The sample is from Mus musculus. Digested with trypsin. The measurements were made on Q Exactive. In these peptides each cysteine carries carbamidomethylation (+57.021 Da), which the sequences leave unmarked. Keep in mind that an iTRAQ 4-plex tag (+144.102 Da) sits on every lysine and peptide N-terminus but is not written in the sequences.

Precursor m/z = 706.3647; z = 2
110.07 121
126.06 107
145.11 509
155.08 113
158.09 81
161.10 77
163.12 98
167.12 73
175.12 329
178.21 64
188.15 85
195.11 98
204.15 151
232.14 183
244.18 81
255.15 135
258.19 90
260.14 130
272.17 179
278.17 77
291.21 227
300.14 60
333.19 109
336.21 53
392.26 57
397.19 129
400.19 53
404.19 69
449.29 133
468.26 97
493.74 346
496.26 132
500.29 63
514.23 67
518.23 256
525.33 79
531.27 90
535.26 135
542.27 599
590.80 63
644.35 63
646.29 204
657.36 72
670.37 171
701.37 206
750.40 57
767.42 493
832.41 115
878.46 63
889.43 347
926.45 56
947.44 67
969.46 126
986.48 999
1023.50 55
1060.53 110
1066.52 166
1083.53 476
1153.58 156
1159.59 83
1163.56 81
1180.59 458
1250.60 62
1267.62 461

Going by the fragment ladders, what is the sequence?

For precursor m/z 706.3647 and charge 2+: neutral mass 1410.715 Da.

y ladder as read from the C-terminus, with water plus a proton (19.018) as the base:
y1 175.12: +156.10 = R
y? 531.27: +356.15 = a gap, not read here
y? 644.35: +113.08 = L/I
y? 701.37: +57.02 = G
y? 832.41: +131.04 = M
y? 889.43: +57.02 = G
y? 986.48: +97.05 = P
y? 1083.53: +97.05 = P
y? 1180.59: +97.06 = P
Final y -> MH+: 231.13 = S with the terminal +144.10

What the steps support is SPPPGMGL<gap 356.15>R; they leave the rest open. Each L may be isoleucine.

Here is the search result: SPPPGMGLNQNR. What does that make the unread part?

NQN accounts for the 356.15 gap (calc. 356.144).
Total: 1410.716 Da calculated, 1410.715 Da from the precursor.

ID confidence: 99%
Marked peaks: intact tag 145.11, int PG 155.08, y1-NH3 158.09, int PP-CO 167.12, y1 175.12, int PP 195.11, a1 204.15, b1 232.14, y3-NH3 400.19, y9 2+ 493.74, y4-NH3 514.23, y4 531.27, y10 2+ 542.27, y11 2+ 590.80, y5 644.35, y6 701.37, y7 832.41, y8 889.43, y9-NH3 969.46, y9 986.48, y10 1083.53, y11-NH3 1163.56, y11 1180.59